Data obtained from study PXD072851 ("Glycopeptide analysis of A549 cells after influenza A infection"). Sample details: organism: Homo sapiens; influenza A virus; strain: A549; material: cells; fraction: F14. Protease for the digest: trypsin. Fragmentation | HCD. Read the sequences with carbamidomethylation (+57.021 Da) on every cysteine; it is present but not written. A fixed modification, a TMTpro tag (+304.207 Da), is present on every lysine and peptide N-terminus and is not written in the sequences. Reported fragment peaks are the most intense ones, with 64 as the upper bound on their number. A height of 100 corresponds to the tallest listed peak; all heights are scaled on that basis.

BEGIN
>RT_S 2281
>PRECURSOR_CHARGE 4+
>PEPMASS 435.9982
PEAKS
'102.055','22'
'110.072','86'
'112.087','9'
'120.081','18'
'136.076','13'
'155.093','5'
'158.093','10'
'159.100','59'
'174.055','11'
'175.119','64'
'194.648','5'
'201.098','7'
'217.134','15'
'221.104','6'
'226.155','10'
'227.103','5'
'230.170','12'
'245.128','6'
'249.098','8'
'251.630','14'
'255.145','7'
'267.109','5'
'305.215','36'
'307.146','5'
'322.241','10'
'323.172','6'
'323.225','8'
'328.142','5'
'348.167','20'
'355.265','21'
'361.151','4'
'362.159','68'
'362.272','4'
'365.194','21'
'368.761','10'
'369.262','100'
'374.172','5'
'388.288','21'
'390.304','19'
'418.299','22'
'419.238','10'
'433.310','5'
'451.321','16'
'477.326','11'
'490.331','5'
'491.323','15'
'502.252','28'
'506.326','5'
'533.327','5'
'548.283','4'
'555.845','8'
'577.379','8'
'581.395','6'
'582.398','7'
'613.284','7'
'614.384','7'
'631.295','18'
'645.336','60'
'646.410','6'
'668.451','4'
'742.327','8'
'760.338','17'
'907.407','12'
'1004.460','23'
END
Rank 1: KPFEEHW[Trp->Kynurenin]R
How sure: very likely, 90%
Calculated mass: 1739.9604 Da | Error: +1.9 ppm | Bonds covered: 7 of 7 | From protein: Succinate dehydrogenase [ubiquinone] flavoprotein subunit, mitochondrial (SDHA, P31040) | Measured neutral mass: 1739.964 Da
Peaks accounted for: E immonium = 102.055, H immonium = 110.072, R-NH3 immonium = 112.087, F immonium = 120.081, y1-NH3 = 158.093, y1 = 175.119, int(PF-CO) = 217.134, int(PF) = 245.128, int(EH-H2O) = 249.098, y3²⁺ = 251.630, int(EH) = 267.109, tag ion = 305.215, y4-H2O²⁺ = 307.146, int(HW[Trp->Kynurenin]) = 328.142, y2-NH3 = 348.167, y2 = 365.194, b1²⁺ = 369.262, int(PFE) = 374.172, b3²⁺ = 491.323, y3 = 502.252, b4²⁺ = 555.845, y4-H2O = 613.284, y4 = 631.295, y5-H2O = 742.327, y5 = 760.338, y6 = 907.407, y7 = 1004.460